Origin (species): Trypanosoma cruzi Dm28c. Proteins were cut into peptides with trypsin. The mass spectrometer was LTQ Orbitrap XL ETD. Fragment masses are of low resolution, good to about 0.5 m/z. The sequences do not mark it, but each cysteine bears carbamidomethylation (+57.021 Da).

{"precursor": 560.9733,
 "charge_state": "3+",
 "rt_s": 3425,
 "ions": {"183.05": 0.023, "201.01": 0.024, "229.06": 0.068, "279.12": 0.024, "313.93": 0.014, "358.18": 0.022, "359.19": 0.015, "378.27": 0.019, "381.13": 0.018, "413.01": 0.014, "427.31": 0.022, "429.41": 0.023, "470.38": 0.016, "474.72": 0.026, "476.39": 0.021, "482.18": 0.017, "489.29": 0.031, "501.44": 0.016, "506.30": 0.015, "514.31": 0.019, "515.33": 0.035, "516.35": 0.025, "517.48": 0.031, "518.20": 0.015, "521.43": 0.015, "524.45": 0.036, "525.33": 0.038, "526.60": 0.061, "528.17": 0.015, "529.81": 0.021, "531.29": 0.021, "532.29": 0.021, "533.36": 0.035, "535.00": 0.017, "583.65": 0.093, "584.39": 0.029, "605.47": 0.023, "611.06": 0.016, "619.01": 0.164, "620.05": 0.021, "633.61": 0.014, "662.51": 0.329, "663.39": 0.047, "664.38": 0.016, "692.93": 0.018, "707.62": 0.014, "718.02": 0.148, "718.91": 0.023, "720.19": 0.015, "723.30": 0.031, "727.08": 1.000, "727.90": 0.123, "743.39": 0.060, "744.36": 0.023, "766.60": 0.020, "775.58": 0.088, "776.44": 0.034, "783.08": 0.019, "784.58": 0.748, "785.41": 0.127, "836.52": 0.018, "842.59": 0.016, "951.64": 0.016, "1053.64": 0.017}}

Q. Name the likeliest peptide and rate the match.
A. IDESALTDIYATIKK
Confidence: 99%

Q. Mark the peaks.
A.
201.01,a2
229.06,b2
358.18,b3
476.39,y8²⁺
489.29,y4
583.65,y10²⁺
619.01,y11²⁺
662.51,y12²⁺
718.02,y13-H2O²⁺
723.30,y6
727.08,y13²⁺
775.58,y14-H2O²⁺
784.58,y14²⁺

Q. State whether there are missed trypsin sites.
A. 1, after K14.

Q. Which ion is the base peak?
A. The ion y13²⁺ gives the peak at m/z 727.08; it corresponds to the last 13 residues (ESALTDIYATIKK), charge 2+.